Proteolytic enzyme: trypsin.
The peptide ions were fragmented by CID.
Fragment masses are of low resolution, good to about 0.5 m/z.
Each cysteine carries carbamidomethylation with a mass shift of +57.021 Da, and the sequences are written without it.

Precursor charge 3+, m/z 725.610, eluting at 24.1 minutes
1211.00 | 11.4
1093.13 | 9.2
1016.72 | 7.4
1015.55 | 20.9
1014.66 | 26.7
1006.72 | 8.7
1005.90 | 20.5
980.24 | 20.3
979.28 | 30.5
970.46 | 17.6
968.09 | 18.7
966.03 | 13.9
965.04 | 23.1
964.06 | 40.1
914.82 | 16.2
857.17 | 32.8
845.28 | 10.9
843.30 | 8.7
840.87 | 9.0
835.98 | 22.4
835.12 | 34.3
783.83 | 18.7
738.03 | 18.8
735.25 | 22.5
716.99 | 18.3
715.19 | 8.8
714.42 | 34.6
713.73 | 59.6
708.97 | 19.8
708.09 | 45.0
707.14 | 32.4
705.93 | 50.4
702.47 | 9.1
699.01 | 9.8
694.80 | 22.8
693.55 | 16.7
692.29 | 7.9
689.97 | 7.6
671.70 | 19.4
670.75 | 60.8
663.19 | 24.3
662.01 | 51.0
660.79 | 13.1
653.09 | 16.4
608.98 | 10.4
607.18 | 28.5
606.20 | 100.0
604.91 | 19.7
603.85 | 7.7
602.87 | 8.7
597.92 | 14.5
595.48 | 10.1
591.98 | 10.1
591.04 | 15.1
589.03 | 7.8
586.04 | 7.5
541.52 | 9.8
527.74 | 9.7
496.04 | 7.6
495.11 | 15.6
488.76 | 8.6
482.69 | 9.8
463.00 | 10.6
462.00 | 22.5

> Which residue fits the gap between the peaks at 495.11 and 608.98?
gap=113.87; residue=asparagine (N); residue mass=114.04

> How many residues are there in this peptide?
Peptide length = 18 residues.

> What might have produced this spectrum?
  HDLENEDDNEEEDEDEAK	near certain, 99%

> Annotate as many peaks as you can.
{"y4": 462.00, "y5": 591.04, "y6": 705.93, "y7": 835.12, "y8": 964.06, "y8++": 482.69, "y9": 1093.13, "y11++": 662.01, "y14++": 840.87, "b4": 495.11, "b5": 608.98, "b6": 738.03, "b8": 968.09, "b9++": 541.52, "b10++": 606.20, "b11++": 670.75, "b12++": 735.25, "b14++": 857.17, "b15++": 914.82, "b16++": 979.28, "b17++": 1014.66, "y13++ or b13-H2O++": 783.83, "y7 isotope": 835.98, "y8 isotope": 965.04}

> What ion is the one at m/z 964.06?
You are looking at y8 at m/z 964.06, which corresponds to the last 8 residues (EEDEDEAK), charge 1+.

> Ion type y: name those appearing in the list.
y4, y5, y6, y7, y8, y9, y11 and y14.

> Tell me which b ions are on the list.
b4, b5, b6, b8, b9, b10, b11, b12, b14, b15, b16 and b17.